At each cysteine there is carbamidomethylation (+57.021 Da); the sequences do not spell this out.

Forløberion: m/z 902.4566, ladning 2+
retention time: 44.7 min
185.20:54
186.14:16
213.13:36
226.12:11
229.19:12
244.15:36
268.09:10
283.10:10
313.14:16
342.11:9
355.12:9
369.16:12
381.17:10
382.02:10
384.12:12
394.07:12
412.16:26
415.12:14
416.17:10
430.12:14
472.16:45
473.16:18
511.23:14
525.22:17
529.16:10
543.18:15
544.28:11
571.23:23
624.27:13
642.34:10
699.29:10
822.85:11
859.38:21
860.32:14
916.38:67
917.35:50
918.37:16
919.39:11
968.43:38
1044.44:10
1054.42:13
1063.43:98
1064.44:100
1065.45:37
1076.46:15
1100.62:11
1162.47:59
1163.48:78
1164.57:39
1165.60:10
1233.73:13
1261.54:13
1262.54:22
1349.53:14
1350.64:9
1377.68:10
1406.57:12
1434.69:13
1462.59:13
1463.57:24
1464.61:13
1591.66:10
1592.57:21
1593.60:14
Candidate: LVEGGSVVFGCQVGGNPK
Probability: 99%
PTMs: only the fixed ones
Explained intensity: 47%
Cleavages seen: 12 of 17
Protein match: Titin (TTN, Q8WZ42)
Protein positions: 1093-1110
Taxon: Homo sapiens
Peak assignments: 1063.43 y10; 916.38 y9; 1162.47 y11; 185.20 a2; 917.35 y9+i; 472.16 y5; 213.13 b2; 244.15 y2; 571.23 y6; 859.38 y8; 473.16 y5+i; 525.22 b6-18; 543.18 b6; 415.12 y4; 860.32 y8+i; 624.27 b7-18; 1462.59 y15; 1261.54 y12; 226.12 y2-18; 699.29 y7; 642.34 b7; 1591.66 y16; 381.17 b4-18; 342.11 b3

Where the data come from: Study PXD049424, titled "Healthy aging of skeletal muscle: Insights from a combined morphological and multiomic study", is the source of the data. Sampled organism(s): Homo sapiens. The sample: material: skeletal muscle biopsy; clinical group: healthy (no neuromuscular disorder); extract: whole tissue protein lysate, tryptic digest. The sample was digested using trypsin. How were the spectra acquired? On Orbitrap Fusion Lumos, using HCD. Fragment m/z values are accurate only to about 0.5.